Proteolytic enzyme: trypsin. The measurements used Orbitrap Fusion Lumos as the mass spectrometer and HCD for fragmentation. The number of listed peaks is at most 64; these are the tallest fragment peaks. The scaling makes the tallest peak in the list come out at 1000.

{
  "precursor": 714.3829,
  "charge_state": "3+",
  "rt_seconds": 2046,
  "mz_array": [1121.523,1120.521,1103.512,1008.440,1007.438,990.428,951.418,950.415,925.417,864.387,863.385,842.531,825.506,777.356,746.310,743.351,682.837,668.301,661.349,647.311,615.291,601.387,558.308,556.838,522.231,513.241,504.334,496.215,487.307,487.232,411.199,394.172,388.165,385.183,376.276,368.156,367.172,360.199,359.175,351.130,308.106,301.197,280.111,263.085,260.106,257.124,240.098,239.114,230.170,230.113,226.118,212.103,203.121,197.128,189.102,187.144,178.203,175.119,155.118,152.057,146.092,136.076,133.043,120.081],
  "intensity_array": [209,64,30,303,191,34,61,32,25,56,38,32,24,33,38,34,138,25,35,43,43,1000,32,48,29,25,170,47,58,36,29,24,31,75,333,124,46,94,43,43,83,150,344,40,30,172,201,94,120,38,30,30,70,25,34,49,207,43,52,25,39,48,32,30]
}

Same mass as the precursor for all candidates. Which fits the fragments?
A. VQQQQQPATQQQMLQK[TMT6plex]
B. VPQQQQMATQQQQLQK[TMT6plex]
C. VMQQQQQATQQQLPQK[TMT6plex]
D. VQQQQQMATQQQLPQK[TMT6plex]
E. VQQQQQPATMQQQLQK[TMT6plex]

Result: C, VMQQQQQATQQQLPQK[TMT6plex]. Matched b and y ion counts: 2 for A, 3 for B, 9 for C, 5 for D and 2 for E.

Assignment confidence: secure, 99%
Identified fragments:
a(2)+ 203.12
cleaved tag 230.17
y(3)++ 301.20
b(3)+ 359.18
y(1)+ 376.28
int QQQ 385.18
int MQQ 388.17
b(4)+ 487.23
y(2)-NH3+ 487.31
y(2)+ 504.33
int QQQQ 513.24
y(3)+ 601.39
b(5)+ 615.29
b(6)+ 743.35
y(5)-NH3+ 825.51
y(5)+ 842.53
b(8)-NH3+ 925.42